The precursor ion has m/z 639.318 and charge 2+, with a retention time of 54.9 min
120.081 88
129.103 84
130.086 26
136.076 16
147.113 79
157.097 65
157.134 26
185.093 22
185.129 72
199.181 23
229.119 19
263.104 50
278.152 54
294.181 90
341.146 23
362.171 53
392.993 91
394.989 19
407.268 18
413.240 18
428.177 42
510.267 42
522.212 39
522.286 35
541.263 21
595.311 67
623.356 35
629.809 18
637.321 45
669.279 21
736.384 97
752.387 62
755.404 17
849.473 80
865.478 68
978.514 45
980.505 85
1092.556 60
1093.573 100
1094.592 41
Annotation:
mz,ion
147.11,y1 +K
294.18,y2 +F
407.27,y3 +L
522.29,y4 +D
637.32,y5 +D
736.38,y6 +V
849.47,y7 +L
978.51,y8 +E
1092.56,y9 +N
595.31,y10++ +P
185.09,b2 +SP
428.18,b4 +NE
541.26,b5 +L
129.10,y1-H2O
130.09,y1-NH3
157.10,a2
229.12,int(DL)
341.15,int(PNE)
120.08,F immonium
Candidate sequences:
* SPNELVDDLFK isolated at M+1 90%
PTMs: none
Formula: C57H89N13O20
Calculated monoisotopic mass: 1275.6347 Da
Share of listed intensity explained: 51%
Bond coverage: 10 of 10
Source protein: NSFL1 cofactor p47 (NSFL1C, Q9UNZ2)
Position in protein: 114-124
Species: Homo sapiens
Stretches of unproven order: none

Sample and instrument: Organism(s): Homo sapiens. Protease: trypsin. Peptides were fragmented with HCD.